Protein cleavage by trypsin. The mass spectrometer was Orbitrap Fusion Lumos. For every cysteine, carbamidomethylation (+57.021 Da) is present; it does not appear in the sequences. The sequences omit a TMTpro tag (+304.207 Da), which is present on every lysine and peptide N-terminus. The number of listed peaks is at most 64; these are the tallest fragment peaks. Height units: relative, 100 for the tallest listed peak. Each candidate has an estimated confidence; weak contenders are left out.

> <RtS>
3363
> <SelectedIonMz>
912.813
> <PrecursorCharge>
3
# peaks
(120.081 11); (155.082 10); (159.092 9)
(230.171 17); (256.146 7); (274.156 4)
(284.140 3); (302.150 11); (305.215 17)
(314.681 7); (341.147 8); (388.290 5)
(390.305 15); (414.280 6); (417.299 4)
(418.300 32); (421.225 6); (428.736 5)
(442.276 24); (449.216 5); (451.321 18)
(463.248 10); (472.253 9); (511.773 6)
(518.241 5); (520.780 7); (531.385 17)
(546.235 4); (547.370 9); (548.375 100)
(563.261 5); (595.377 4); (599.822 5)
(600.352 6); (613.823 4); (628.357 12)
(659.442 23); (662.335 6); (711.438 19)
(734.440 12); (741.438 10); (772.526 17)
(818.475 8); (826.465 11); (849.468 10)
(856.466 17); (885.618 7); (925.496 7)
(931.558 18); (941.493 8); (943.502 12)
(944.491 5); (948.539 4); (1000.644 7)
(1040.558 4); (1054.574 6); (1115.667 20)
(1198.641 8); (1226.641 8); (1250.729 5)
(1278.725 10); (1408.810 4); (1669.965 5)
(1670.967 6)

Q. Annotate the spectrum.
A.
ion	m/z
y1 +K	451.321
y2 +P	548.375
y4 +GE	734.440
y5 +D	849.468
y6 +V	948.539
b1 +H	442.276
b2 +W	628.357
b2²⁺	314.681
b3 +L	741.438
b4 +D	856.466
b4²⁺	428.736
b5 +S	943.502
b5²⁺	472.253
b6 +P	1040.558
b6²⁺	520.780
b7 +W	1226.641
b7²⁺	613.823
b13²⁺	944.491
b5-H2O	925.496
b5-H2O²⁺	463.248
b6-H2O²⁺	511.773
a1	414.280
a2	600.352
a7	1198.641
int(PG)	155.082
int(PW-CO)	256.146
int(PW)	284.140
int(PGF)	302.150
int(PGFFN)	563.261
int(PGFFNV)	662.335
imm. F	120.081
imm. W	159.092
cleaved tag	305.215

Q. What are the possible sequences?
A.
#1 HWLDSPWPGFFNVDGEPK (prob. 0.99)
Apparently also in the isolation window: IIQLLDDYPK (2+, m/z 913.55): b2 531.385, b3 659.442, y3 711.438, b4 772.526, y4 826.465, b5 885.618, y5 941.493, b6 1000.644, y6 1054.574, b7 1115.667, b8 1278.725, y9 1408.810